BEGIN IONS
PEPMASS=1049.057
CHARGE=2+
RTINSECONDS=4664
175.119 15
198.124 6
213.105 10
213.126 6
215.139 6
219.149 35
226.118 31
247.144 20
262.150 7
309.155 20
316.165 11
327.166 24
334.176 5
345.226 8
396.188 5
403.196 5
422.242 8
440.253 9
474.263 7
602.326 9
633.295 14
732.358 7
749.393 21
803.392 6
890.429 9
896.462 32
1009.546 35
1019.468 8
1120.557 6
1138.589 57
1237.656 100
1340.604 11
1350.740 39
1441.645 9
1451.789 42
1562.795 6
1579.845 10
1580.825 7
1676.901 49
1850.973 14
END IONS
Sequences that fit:
#1 FVSSPQTIVELFFQEVAR (confident, 99%)
Mods: none
Calculated monoisotopic mass: 2096.0942 Da
Matched intensity: 84%
Species: Homo sapiens
Fragment ions: y1 +R = 175.119; y3 +VA = 345.226; y4 +E = 474.263; y5 +Q = 602.326; y6 +F = 749.393; y7 +F = 896.462; y8 +L = 1009.546; y9 +E = 1138.589; y10 +V = 1237.656; y11 +I = 1350.740; y12 +T = 1451.789; y13 +Q = 1579.845; y14 +P = 1676.901; y16 +SS = 1850.973; b2 +FV = 247.144; b3 +S = 334.176; b3-H2O = 316.165; b4-H2O = 403.196; a2 = 219.149; int. PQ-CO = 198.124; int. TI = 215.139; int. PQ = 226.118; int. PQT-H2O = 309.155; int. PQT = 327.166; int. PQTI = 440.253

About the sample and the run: The sample was prepared from Homo sapiens. Sample conditions: strain: A549; material: cells; extract: streptavidin pull-down of biotinylated proteins. Proteins were proteolysed with trypsin. Fragment spectra were generated by HCD and measured on Q Exactive HF.